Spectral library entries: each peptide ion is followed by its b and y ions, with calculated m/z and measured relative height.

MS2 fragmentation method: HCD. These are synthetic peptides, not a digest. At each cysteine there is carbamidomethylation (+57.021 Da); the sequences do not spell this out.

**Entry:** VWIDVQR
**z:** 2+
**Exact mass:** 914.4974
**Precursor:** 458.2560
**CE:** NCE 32
m/z	rel. int.	ion
816.436	26	y6
630.357	100	y5
613.334	3	b5
517.273	39	y4
402.246	34	y3
303.178	3	y2
286.155	26	b2
175.119	9	y1

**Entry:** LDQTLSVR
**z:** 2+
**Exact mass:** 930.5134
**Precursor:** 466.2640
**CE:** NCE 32
m/z	rel. int.	ion
818.437	100	y7
703.410	91	y6
658.341	4	b6
575.351	92	y5
474.303	56	y4
458.225	3	b4
361.219	59	y3
357.177	7	b3
352.208	1	y6²⁺
274.187	18	y2
237.655	3	y4²⁺
229.118	32	b2
175.119	32	y1

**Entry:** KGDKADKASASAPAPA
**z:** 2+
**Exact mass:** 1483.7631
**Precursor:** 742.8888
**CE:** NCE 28
m/z	rel. int.	ion
1299.654	7	y14
1298.670	15	b14
1130.580	19	b12
1059.543	2	b11
972.511	2	b10
870.468	1	y10
743.405	100	b7
742.373	2	y9
698.365	4	b15²⁺
678.841	2	y15²⁺
650.331	21	y14²⁺
649.839	41	b14²⁺
615.310	2	b6
614.320	5	b13²⁺
565.794	6	b12²⁺
426.235	2	y5
355.198	15	y4
301.151	2	b3
258.145	2	y3
187.108	37	y2

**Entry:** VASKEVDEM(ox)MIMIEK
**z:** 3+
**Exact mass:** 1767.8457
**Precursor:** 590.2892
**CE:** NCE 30
m/z	rel. int.	ion
1383.620	15	y11
1254.578	8	y10
1155.509	20	y9
1136.496	11	b10
1040.483	11	y8
1005.456	21	b9
911.440	16	y7
858.420	39	b8
835.396	74	y14²⁺
799.877	69	y13²⁺
764.404	90	y6
756.361	13	y12²⁺
747.356	3	b13²⁺
729.378	26	b7
633.364	84	y5
614.351	13	b6
568.752	3	b10²⁺
520.280	100	y4
515.282	25	b5
503.232	21	b9²⁺
456.224	10	y7²⁺
429.714	5	b8²⁺
389.239	39	y3
276.155	56	y2
258.145	43	b3
171.113	71	b2
147.113	51	y1

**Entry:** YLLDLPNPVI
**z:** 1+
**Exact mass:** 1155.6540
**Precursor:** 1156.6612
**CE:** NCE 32
m/z	rel. int.	ion
1025.567	2	b9
926.498	1	b8
829.445	4	b7
715.403	4	b6
652.403	8	y6
618.350	13	b5
539.319	74	y5
505.266	48	b4
442.266	9	y4
390.239	6	b3
328.223	100	y3
277.155	22	b2
231.170	3	y2

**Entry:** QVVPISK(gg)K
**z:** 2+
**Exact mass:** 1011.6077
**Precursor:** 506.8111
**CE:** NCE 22
m/z	rel. int.	ion
884.556	1	y7
785.488	32	y6
686.420	100	y5
589.367	3	y4
476.283	9	y3
393.248	10	y6²⁺
389.251	1	y2
343.713	61	y5²⁺
327.203	31	b3
228.134	28	b2
147.113	1	y1

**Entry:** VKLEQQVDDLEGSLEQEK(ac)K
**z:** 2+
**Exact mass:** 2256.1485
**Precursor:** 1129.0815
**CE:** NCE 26
m/z	rel. int.	ion
1940.945	12	b17
1787.866	11	y15
1683.844	10	b15
1659.807	24	y14
1531.749	65	y13
1432.680	87	y12
1317.653	73	y11
1297.663	59	b11
1202.626	75	y10
1168.621	32	b10
1089.542	64	y9
1079.547	39	y18²⁺
1056.029	28	b18²⁺
1055.537	63	b9
1015.500	39	y17²⁺
960.500	100	y8
940.510	66	b8
903.478	12	y7
825.483	60	b7
816.446	28	y6
726.414	30	b6
703.362	42	y5
598.356	32	b5
574.320	52	y4
470.297	27	b4
446.261	30	y3
341.255	7	b3
317.218	82	y2
228.171	13	b2
147.113	9	y1

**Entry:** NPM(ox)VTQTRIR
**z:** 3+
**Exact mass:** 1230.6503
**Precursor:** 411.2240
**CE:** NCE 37
m/z	rel. int.	ion
873.526	1	y7
774.458	6	y6
673.410	4	y5
559.311	1	y9²⁺
545.352	3	y4
510.785	9	y8²⁺
437.267	100	y7²⁺
387.733	71	y6²⁺
337.209	17	y5²⁺
288.203	11	y2
273.180	4	y4²⁺
222.656	2	y3²⁺
212.103	3	b2
175.119	33	y1

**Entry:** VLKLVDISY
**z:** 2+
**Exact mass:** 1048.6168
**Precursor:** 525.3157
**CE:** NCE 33
m/z	rel. int.	ion
950.556	6	y8
868.550	9	b8
837.472	19	y7
781.518	21	b7
668.434	38	b6
553.407	16	b5
454.339	21	b4
434.779	2	b8²⁺
341.255	10	b3
334.721	4	b6²⁺
269.113	93	y2
213.160	10	b2
182.081	100	y1

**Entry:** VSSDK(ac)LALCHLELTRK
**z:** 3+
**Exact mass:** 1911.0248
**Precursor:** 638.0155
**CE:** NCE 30
m/z	rel. int.	ion
1353.767	3	y11
1240.683	11	y10
1169.646	8	y9
1056.562	15	y8
906.985	100	y15²⁺
896.531	11	y7
863.469	93	y14²⁺
819.953	33	y13²⁺
762.440	39	y12²⁺
759.472	11	y6
677.387	64	y11²⁺
672.356	1	b6
646.388	13	y5
620.845	70	y10²⁺
585.327	23	y9²⁺
559.272	3	b5
528.785	18	y8²⁺
517.346	8	y4
448.769	7	y7²⁺
404.262	4	y3
389.167	2	b4
303.214	2	y2
187.108	25	b2
147.113	3	y1

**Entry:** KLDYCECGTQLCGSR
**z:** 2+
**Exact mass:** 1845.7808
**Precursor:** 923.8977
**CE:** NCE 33
m/z	rel. int.	ion
1718.693	46	y14
1605.609	92	y13
1490.582	80	y12
1327.519	100	y11
1167.488	67	y10
1038.446	84	y9
878.415	78	y8
821.393	21	y7
809.350	20	b6
720.346	25	y6
680.307	10	b5
592.287	32	y5
520.277	18	b4
479.203	42	y4
357.213	40	b3
319.172	31	y3
242.186	21	b2
175.119	23	y1

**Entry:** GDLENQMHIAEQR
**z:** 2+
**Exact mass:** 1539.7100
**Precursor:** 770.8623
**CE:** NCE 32
m/z	rel. int.	ion
1366.606	1	b12
1255.585	15	y10
1238.547	11	b11
1126.542	34	y9
1109.504	12	b10
1038.467	13	b9
1012.499	25	y8
925.383	22	b8
884.441	65	y7
788.324	7	b7
753.400	100	y6
742.352	2	y12²⁺
684.838	28	y11²⁺
657.284	10	b6
628.296	14	y10²⁺
616.341	61	y5
563.775	28	y9²⁺
555.256	8	b10²⁺
529.225	8	b5
506.753	3	y8²⁺
503.257	90	y4
442.724	2	y7²⁺
432.220	24	y3
415.182	13	b4
377.204	6	y6²⁺
303.178	69	y2
286.140	29	b3
175.119	23	y1
173.056	4	b2